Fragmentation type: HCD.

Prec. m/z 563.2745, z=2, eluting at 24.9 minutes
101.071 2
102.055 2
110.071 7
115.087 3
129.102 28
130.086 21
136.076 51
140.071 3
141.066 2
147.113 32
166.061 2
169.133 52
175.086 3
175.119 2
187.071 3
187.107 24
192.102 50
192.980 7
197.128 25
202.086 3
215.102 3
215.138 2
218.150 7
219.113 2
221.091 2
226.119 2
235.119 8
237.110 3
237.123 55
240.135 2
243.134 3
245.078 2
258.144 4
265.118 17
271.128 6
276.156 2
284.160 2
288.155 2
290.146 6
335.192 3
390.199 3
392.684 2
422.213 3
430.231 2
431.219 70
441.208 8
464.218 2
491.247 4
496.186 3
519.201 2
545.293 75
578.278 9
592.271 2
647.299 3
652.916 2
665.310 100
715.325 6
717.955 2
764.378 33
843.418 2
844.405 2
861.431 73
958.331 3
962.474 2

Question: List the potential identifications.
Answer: YTPVSSTNEK
Confidence in the match: secure, 99%
Other candidates: none found

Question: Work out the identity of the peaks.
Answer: 665.310 = y6, 861.431 = y8, 431.219 = y8 2+, 237.123 = a2, 169.133 = int PV-CO, 136.076 = imm Y, 764.378 = y7, 147.113 = y1, 129.102 = y1-H2O, 197.128 = int PV, 187.107 = int VS, 130.086 = y1-NH3, 265.118 = b2, 578.278 = y5, 491.247 = y4, 258.144 = y2-H2O, 390.199 = y3, 422.213 = y8-H2O 2+, 647.299 = y6-H2O, 276.156 = y2, 284.160 = int PVS, 843.418 = y8-H2O, 844.405 = y8-NH3, 962.474 = y9, 102.055 = imm E

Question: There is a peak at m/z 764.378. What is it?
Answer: Ion: y7. m/z: 764.378. Corresponds to the last 7 residues (VSSTNEK), charge 1+.

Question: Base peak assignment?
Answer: The peak at m/z 665.310 is y6: the last 6 residues (SSTNEK), charge 1+.

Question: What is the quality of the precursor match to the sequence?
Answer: Compared with the calculated m/z (563.2748), the error amounts to -0.5 ppm.